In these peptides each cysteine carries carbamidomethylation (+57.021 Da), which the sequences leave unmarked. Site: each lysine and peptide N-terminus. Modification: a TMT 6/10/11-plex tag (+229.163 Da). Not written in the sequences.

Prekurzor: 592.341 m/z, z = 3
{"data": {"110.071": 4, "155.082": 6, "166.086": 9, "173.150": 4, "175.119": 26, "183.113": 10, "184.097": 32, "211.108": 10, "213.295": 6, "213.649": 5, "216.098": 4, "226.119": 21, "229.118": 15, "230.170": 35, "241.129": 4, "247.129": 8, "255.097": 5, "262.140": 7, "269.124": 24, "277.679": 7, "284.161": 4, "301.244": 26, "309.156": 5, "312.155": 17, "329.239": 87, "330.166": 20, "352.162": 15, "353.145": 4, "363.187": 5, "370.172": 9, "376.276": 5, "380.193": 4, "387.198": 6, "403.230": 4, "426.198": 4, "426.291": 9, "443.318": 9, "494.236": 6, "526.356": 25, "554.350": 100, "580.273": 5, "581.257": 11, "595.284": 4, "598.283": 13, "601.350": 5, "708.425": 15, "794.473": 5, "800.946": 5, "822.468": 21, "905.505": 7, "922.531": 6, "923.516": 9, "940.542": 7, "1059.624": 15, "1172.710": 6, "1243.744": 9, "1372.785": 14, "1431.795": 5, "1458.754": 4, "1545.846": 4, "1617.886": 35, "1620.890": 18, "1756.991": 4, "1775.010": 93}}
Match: NTKQEIAEIN[Deamidated]R
Posterior probability: 30%
Observed mass: 1774.001 Da
Fragment assignments:
- 175.119: y1
- 403.230: y3
- 1431.795: y10
- 1059.624: b5
- 1172.710: b6
- 1243.744: b7
- 1372.785: b8
- 800.946: b10^2
- 1775.010: parent
- 230.170: whole tag

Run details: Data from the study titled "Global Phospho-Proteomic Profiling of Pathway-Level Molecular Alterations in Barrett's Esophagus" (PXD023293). The analysed material came from Homo sapiens. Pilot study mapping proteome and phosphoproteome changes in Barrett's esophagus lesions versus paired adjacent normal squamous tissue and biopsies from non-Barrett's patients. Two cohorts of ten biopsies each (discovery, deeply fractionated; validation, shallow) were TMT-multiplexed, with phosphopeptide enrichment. The sample: material: esophageal biopsy; multiplexed: Barrett's esophagus, paired adjacent normal and non-Barrett's control biopsies. Cleavage enzyme: trypsin. Mass spectrometer used: Q Exactive HF-X. Peaks come from MaxQuant's processed lists, in which most multiply charged fragments are given as 1+.